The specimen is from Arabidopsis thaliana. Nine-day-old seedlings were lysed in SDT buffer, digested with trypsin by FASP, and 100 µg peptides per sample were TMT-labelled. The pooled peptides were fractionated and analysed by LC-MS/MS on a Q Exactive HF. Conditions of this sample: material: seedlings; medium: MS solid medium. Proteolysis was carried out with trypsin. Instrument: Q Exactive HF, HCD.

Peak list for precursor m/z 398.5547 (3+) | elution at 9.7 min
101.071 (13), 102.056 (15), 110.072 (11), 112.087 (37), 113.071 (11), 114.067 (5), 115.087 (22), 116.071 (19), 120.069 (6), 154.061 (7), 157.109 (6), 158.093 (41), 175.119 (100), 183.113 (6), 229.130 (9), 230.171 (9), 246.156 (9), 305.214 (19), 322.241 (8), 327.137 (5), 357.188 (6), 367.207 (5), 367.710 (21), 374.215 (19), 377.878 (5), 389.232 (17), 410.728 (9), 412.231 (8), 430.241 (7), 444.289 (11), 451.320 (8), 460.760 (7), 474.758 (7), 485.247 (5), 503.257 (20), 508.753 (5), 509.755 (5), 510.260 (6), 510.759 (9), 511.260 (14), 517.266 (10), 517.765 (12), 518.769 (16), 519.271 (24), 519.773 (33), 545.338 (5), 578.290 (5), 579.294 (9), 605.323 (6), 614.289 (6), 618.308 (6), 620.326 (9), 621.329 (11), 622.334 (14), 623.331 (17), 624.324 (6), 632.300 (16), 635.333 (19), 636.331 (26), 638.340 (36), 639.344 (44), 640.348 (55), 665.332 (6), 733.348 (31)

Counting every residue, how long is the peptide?
Length: 7 residues.

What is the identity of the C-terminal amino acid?
Arginine, i.e. R.

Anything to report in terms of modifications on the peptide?
Yes, as follows: a TMTpro tag on the N-terminus.

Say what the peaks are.
175.119  y1
246.156  y2
374.215  y3
503.257  y4
632.300  y5
733.348  y6
410.728  b4++
474.758  b5++
157.109  y1-H2O
158.093  y1-NH3
229.130  y2-NH3
357.188  y3-NH3
485.247  y4-H2O
614.289  y5-H2O
545.338  b2-NH3
101.071  imm Q
102.056  imm E
112.087  imm R-NH3
305.214  cleaved tag

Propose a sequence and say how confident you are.
[TMTpro]-RTEEQAR
Confidence: strong, 90%
Next best: nothing close

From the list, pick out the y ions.
y1, y2, y3, y4, y5 and y6.

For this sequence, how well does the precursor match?
We calculate m/z 398.5568, so the error is -5.2 ppm.

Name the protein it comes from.
Probable ribose-5-phosphate isomerase 3, chloroplastic (RPI3, Q9S726), residues 101 to 107; it is shared, with other genes numbering 1.